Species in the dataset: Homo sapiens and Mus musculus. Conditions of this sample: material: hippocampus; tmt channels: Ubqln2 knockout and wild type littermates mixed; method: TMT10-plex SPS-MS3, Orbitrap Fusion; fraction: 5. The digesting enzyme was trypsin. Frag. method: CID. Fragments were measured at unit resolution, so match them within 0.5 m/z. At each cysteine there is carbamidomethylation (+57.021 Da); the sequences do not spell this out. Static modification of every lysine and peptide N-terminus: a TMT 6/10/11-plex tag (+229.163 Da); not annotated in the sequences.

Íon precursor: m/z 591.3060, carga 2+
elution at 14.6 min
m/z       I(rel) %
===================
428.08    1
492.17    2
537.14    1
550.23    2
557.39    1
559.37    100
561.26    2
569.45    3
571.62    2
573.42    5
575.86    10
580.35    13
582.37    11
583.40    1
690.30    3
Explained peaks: 561.26: b3 +TTE, 690.30: b4 +E, 582.37: precursor-18^2+
Proposed peptides:
1. TTEEGM[Oxidation]IR (prob. 0.90)
Calculated mass: 1180.5961 Da; Mass error: +1.2 ppm; Cleavages seen: 2 of 7; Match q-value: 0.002; Stretches of unproven order: T1-E3, G5-R8